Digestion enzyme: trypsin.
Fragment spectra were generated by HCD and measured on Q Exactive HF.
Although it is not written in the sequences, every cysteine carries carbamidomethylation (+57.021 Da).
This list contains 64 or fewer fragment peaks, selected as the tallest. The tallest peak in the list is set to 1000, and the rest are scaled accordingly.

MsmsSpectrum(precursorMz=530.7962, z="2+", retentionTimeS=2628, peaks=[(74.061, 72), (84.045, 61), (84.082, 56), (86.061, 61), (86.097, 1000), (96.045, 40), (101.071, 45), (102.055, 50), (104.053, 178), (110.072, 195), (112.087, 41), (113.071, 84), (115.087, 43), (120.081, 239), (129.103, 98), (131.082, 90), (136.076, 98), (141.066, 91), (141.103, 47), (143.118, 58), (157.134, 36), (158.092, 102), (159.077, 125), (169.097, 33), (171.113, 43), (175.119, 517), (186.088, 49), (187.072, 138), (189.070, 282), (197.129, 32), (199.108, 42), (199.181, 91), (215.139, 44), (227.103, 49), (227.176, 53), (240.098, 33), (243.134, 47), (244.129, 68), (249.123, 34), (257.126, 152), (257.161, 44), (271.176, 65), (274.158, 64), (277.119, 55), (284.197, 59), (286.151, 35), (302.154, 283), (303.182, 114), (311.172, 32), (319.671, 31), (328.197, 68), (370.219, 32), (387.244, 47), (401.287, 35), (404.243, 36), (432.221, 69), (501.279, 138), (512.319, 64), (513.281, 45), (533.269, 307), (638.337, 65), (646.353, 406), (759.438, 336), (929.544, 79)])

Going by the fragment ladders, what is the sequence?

A precursor at m/z 530.7962 with charge 2+ means a neutral mass of 1059.578 Da.

y fragments, read from the C-terminus, starting with one water and one proton (19.018):
y1 175.119: +156.101 = R
y? 432.221: +257.102 = possibly A + W, or C(+57.02) + P, or E + Q (order not shown)
y? 533.269: +101.048 = T
y? 646.353: +113.084 = L/I
y? 759.438: +113.085 = L/I
y? 929.544: +170.106 = possibly A + V, or G + L/I (order not shown)
What remains between the final y ion and the whole peptide (MH+)? 131.04 = M

b ions: N-terminus first, starting mass one proton (1.007):
b2 189.070: +188.063 = possibly G + M, or S + T (order not shown)
b3 302.154: +113.084 = L/I

Joining the ladders at b 189.070 and y 929.544: 57.02 = G

What the steps support is MGLLLT(257.102 Da)R; they leave the rest open. L stands for leucine or isoleucine, which have the same mass.

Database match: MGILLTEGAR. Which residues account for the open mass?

The gap of 257.102 is EGA, calculated 257.101.
The whole peptide comes to 1059.575 Da, against 1059.578 measured.

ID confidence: 0.99
Annotated peaks: Imm-T at 74.061, Imm-E-H2O at 84.045, Imm-L/I at 86.097, Imm-E at 102.055, Imm-M at 104.053, Imm-R-NH3 at 112.087, int GI-CO at 143.118, y_1-NH3 at 158.092, int EG-CO at 159.077, int GI at 171.113, y_1 at 175.119, int EG at 187.072, b_2 at 189.070, int LT-H2O at 197.129, int IL-CO at 199.181, int LT at 215.139, int IL at 227.176, a_3 at 274.158, int GIL at 284.197, y_3-NH3 at 286.151, b_3 at 302.154, y_4 at 432.221, y_5 at 533.269, y_6 at 646.353, y_7 at 759.438, y_9 at 929.544